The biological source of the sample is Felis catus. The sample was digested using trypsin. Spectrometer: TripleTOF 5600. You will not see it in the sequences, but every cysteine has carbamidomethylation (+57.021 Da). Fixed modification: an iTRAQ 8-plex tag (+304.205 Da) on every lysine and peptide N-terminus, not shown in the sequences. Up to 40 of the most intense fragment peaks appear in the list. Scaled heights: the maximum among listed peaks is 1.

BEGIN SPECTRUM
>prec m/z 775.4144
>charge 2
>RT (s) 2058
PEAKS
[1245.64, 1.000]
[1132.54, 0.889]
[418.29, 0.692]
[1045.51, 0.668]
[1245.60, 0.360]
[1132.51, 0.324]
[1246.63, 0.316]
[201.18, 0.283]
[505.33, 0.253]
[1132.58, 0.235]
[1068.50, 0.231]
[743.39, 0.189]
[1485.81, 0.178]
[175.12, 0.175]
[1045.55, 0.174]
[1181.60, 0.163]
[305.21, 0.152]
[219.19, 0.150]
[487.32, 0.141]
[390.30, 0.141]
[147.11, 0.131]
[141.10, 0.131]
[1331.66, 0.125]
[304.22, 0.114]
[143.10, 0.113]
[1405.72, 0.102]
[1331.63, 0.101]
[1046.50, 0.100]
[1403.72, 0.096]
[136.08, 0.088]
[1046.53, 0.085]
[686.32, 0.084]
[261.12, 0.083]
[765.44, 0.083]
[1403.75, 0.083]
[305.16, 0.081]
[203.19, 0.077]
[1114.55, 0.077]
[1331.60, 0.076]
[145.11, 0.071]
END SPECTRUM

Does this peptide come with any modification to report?
No, none to report.

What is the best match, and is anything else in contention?
LSPYVNYSFR
Confidence: 0.99
Runners-up: nothing close

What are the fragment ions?
136.08 Imm-Y | 175.12 y1 | 305.21 cleaved tag | 390.30 a1 | 418.29 b1 | 487.32 b2-H2O | 505.33 b2 | 686.32 y5 | 765.44 b4 | 1045.51 y8 | 1132.54 y9

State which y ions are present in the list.
y1, y5, y8 and y9.

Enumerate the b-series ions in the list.
b1, b2 and b4.